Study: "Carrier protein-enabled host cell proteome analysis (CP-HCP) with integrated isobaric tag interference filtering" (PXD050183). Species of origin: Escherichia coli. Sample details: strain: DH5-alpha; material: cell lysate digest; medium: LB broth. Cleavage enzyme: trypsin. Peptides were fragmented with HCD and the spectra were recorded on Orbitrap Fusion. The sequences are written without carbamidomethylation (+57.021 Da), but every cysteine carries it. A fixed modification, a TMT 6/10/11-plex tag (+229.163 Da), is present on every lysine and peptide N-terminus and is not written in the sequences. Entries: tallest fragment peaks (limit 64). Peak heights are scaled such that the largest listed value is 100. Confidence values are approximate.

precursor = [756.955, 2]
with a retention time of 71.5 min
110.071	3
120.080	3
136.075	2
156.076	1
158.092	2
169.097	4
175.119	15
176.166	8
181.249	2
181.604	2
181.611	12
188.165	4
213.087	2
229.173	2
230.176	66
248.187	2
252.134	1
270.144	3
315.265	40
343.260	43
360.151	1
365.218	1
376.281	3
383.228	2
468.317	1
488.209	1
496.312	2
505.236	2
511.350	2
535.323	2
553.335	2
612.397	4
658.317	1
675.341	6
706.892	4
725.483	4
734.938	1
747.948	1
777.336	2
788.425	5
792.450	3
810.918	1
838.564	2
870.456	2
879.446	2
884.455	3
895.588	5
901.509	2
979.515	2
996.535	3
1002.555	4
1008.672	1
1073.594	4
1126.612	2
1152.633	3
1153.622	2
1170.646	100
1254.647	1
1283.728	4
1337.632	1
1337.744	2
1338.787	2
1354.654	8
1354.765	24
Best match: IPATILGIQSDR
Probability: 0.99
Protein's organism: Escherichia coli
Peptide ends: one end was not made by the enzyme
Annotation:
110.071	3 n/a
120.080	3 n/a
136.075	2 n/a
156.076	1 n/a
158.092	2 y1-NH3
169.097	4 int(PA)
175.119	15 y1
176.166	8 n/a
181.249	2 n/a
181.604	2 n/a
181.611	12 n/a
188.165	4 n/a
213.087	2 n/a
229.173	2 n/a
230.176	66 n/a
248.187	2 n/a
252.134	1 int(PAT-H2O)
270.144	3 int(PAT)
315.265	40 a1
343.260	43 b1
360.151	1 y3-NH3
365.218	1 n/a
376.281	3 n/a
383.228	2 int(PATI)
468.317	1 n/a
488.209	1 y4-NH3
496.312	2 int(PATIL)
505.236	2 y4
511.350	2 b3
535.323	2 n/a
553.335	2 int(PATILG)
612.397	4 b4
658.317	1 y6-NH3
675.341	6 y6
706.892	4 n/a
725.483	4 b5
734.938	1 n/a
747.948	1 parent-H2O²⁺
777.336	2 n/a
788.425	5 y7
792.450	3 n/a
810.918	1 n/a
838.564	2 b6
870.456	2 n/a
879.446	2 n/a
884.455	3 n/a
895.588	5 b7
901.509	2 y8
979.515	2 n/a
996.535	3 n/a
1002.555	4 y9
1008.672	1 b8
1073.594	4 y10
1126.612	2 n/a
1152.633	3 y11-H2O
1153.622	2 y11-NH3
1170.646	100 y11
1254.647	1 n/a
1283.728	4 n/a
1337.632	1 n/a
1337.744	2 n/a
1338.787	2 b11
1354.654	8 n/a
1354.765	24 n/a